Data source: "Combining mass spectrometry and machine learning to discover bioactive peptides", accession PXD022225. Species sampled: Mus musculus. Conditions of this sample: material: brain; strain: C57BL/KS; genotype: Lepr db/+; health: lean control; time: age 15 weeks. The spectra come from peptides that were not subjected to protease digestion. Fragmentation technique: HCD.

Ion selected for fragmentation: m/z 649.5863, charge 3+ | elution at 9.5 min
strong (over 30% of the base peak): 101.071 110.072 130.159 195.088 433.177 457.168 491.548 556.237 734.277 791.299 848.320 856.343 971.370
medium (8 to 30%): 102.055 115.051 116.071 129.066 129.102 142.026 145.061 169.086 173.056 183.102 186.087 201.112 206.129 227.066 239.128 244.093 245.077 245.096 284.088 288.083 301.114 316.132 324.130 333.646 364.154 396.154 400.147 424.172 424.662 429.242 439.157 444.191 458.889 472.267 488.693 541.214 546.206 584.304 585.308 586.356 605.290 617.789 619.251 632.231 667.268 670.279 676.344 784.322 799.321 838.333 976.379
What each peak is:
400.147  y3 +HED
457.168  y4 +G
556.237  y5 +V
799.321  y7 +DQ
856.343  y8 +G
971.370  y9 +D
619.251  b5
734.277  b6 +D
791.299  b7 +G
396.154  b7²⁺
848.320  b8 +G
424.662  b8²⁺
976.379  b9 +Q
488.693  b9²⁺
546.206  b10²⁺ +D
632.231  b12²⁺ +GD
245.077  y2-H2O
439.157  y4-H2O
667.268  y6-NH3
333.646  y6-H2O²⁺
838.333  y8-H2O
541.214  y10-H2O²⁺
670.279  b6-CH4SO
784.322  b8-CH4SO
115.051  internal-GG
145.061  internal-DG-CO
173.056  internal-DG
186.087  internal-GQ
195.088  internal-GH
244.093  internal-QD
288.083  internal-DGD
301.114  internal-GQD
324.130  internal-GHE
101.071  Imm-Q
102.055  Imm-E
110.072  Imm-H
Peptide call: M(+15.99)ARDEDGGQDGDQVGHED
P(correct): 0.99
Modifications: oxidation on M1
Monoisotopic mass: 1945.7344 Da
Explained intensity: 61%
Bond coverage: 11 of 17
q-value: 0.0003
Order not fixed by the main ion series: M1-E5, H16-D18